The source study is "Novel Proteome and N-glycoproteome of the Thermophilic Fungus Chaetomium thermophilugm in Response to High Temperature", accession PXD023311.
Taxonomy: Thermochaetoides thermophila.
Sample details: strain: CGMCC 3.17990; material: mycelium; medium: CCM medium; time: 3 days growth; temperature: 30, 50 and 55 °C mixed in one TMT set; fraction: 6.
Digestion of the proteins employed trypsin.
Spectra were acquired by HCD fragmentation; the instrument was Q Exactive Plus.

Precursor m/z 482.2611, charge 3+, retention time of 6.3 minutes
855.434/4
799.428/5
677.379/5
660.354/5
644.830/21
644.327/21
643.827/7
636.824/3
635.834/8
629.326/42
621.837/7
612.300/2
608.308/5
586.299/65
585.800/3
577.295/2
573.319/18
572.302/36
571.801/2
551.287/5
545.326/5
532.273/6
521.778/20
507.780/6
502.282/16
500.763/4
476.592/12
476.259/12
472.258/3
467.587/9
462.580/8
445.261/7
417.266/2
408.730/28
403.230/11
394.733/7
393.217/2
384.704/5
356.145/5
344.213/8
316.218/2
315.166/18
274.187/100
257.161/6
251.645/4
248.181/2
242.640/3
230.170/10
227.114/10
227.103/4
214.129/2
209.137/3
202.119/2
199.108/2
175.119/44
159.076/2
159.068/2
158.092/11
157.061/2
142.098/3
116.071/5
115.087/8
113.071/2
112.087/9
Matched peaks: y1+ +R at 175.12 | y2+ +V at 274.19 | y3+ +E at 403.23 | y3++ at 202.12 | y4+ +E at 532.27 | y5+ +P at 629.33 | y5++ at 315.17 | y6++ +R at 393.22 | y9++ +GAS at 500.76 | y10++ +T at 551.29 | b1+ +[+229.1629]-N at 344.21 | b2+ +T at 445.26 | b3+ +G at 502.28 | b4+ +A at 573.32 | b5+ +S at 660.35 | b6++ +R at 408.73 | b8++ +PE at 521.78 | b9++ +E at 586.30 | b10++ +V at 635.83 | y1-NH3+ at 158.09 | y2-NH3+ at 257.16 | y5-NH3+ at 612.30 | y6-NH3++ at 384.70 | y7-NH3+ at 855.43 | b6-NH3+ at 799.43 | b9-H2O++ at 577.30 | a1+ at 316.22 | a2+ at 417.27 | a4+ at 545.33 | precursor-H2O+++ at 476.26 | int TG at 159.08 | int PE-CO at 199.11 | int PE at 227.10 | int PEE at 356.15 | imm R-NH3 at 112.09 | whole tag at 230.17 | precursor-H2O+++ 13C at 476.59
Likeliest peptide: [+229.1629]-NTGASRPEEVR
P(correct): 99%
Other candidates: -
Elemental formula: C56[13C]4H102N19[15N]O21 | Mass error: -1.3 ppm | Cleavages seen: 10 of 10 | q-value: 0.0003 | Source protein: Probable 26S proteasome regulatory subunit p27 (CTHT_0053980, G0SBL2) | Taxon: Chaetomium thermophilum | Neutral mass: 1443.761 Da | Order not shown by the fragments: none